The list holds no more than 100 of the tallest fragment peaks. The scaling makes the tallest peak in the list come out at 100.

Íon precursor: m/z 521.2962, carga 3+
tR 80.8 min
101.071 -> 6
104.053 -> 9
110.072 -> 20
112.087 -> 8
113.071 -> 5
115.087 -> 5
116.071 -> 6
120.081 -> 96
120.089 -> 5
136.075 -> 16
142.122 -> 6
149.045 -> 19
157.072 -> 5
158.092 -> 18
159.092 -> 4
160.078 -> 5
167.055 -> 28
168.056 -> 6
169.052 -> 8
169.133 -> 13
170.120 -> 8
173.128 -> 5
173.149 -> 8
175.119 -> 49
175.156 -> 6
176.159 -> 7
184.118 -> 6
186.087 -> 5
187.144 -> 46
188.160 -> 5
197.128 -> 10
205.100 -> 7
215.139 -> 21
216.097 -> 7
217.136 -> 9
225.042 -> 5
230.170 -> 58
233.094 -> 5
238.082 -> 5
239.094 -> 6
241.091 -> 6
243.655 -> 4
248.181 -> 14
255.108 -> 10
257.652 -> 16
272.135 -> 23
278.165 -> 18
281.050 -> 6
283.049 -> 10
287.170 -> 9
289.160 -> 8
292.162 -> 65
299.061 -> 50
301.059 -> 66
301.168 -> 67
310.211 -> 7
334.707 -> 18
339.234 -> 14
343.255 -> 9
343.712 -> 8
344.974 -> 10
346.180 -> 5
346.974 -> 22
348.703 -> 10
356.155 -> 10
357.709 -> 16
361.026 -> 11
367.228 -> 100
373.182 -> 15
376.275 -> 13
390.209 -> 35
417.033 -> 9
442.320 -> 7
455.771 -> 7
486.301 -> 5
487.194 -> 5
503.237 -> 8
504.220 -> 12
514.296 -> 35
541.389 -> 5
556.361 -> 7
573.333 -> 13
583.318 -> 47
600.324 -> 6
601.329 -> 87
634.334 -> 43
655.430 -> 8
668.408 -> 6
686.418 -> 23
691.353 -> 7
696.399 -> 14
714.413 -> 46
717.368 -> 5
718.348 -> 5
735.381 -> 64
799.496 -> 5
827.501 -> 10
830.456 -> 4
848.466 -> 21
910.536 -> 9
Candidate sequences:
#1 (tmt)-HFSLLTIMTNR, 99%
Modified residues: a TMT 6/10/11-plex tag on the N-terminus
Elemental formula: C67[13C]4H117N18[15N]O18S
Monoisotopic mass: 1560.8649 Da
Explained intensity: 68%
Bond coverage: 9 of 10
Precursor neutral mass: 1560.867 Da
Residues whose order the peaks leave open: I7-M8
Fragment ions: 175.119 (y(1) +R), 289.160 (y(2) +N), 390.209 (y(3) +T), 634.334 (y(5) +IM), 735.381 (y(6) +T), 848.466 (y(7) +L), 367.228 (b(1) +(tmt)-H), 184.118 (b(1)(2+)), 514.296 (b(2) +F), 257.652 (b(2)(2+)), 601.329 (b(3) +S), 301.168 (b(3)(2+)), 714.413 (b(4) +L), 357.709 (b(4)(2+)), 827.501 (b(5) +L), 158.092 (y(1)-NH3), 272.135 (y(2)-NH3), 373.182 (y(3)-NH3), 503.237 (y(4)-H2O), 504.220 (y(4)-NH3), 717.368 (y(6)-H2O), 718.348 (y(6)-NH3), 830.456 (y(7)-H2O), 583.318 (b(3)-H2O), 292.162 (b(3)-H2O(2+)), 696.399 (b(4)-H2O), 348.703 (b(4)-H2O(2+)), 910.536 (b(6)-H2O), 455.771 (b(6)-H2O(2+)), 339.234 (a(1)), 486.301 (a(2)), 573.333 (a(3)), 686.418 (a(4)), 799.496 (a(5)), 187.144 (LT-CO internal), 197.128 (LT-H2O internal), 205.100 (MT-CO internal), 215.139 (LT internal), 216.097 (TN internal), 233.094 (MT internal), 346.180 (TIM internal), 104.053 (Imm-M), 110.072 (Imm-H), 112.087 (Imm-R-NH3), 120.081 (Imm-F), 230.170 (tag ion)

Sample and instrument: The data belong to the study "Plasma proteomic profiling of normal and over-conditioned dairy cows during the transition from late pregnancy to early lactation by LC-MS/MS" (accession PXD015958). The sample was prepared from Bos taurus. The sample was digested using trypsin. Acquired on Q Exactive Plus.